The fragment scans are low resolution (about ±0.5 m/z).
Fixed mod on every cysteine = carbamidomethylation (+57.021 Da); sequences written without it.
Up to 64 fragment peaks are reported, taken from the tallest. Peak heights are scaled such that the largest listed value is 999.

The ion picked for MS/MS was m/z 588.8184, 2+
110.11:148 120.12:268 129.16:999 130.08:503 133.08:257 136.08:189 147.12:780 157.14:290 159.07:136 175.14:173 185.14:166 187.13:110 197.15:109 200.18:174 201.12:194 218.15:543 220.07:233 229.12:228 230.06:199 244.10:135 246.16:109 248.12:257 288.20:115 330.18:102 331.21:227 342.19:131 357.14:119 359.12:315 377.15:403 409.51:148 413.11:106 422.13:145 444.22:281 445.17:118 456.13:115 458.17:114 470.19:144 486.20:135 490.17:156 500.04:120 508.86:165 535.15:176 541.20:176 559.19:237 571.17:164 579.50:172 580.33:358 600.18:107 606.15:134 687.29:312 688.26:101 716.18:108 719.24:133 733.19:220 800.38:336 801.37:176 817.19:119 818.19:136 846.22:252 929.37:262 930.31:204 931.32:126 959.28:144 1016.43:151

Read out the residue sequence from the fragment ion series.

Precursor record: m/z 588.8184 | charge 2+ | neutral mass 1175.622 Da.

Stepping through the y ions from the C-terminus, beginning from water plus a proton (19.018):
y1 147.12: +128.10 = K/Q
y2 218.15: +71.03 = A
y3 331.21: +113.06 = L/I
y4 444.22: +113.01 = L/I
y5 559.19: +114.97 = D
y6 687.29: +128.10 = K/Q
y7 800.38: +113.09 = L/I
y8 929.37: +128.99 = E
y9 1016.43: +87.06 = S
How far from the last y ion to MH+? 160.20 = C(+57.02)

Start at 1.007 (a proton) and follow the b series from the N-terminus:
b2 248.12: +247.11 = a gap that fits C(+57.02) + S (order open)
b3 377.15: +129.03 = E
b4 490.17: +113.02 = L/I
b6 733.19: +243.02 = a gap that fits D + K/Q, or E + N, or G + W, or R + S (order open)
b7 846.22: +113.03 = L/I
b8 959.28: +113.06 = L/I
Last b ion to MH+ minus water: 199.34 = a gap that fits A + K/Q (order open)

Result: CSELKDLLAK, 1175.622 Da (calculated). Caveat: nothing in these steps tells L from I or K from Q.

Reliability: confident, 99%
Matched peaks:
mz,ion
129.16,y1-H2O
147.12,y1
218.15,y2
377.15,b3
800.38,y7
359.12,b3-H2O
687.29,y6
444.22,y4
929.37,y8
133.08,a1
248.12,b2
846.22,b7
559.19,y5
220.07,a2
331.21,y3
733.19,b6
801.37,y7 iso1
541.20,y5-H2O
508.86,y9(2+)
490.17,b4
1016.43,y9
959.28,b8
716.18,b6-NH3
600.18,b5-H2O
688.26,y6 iso1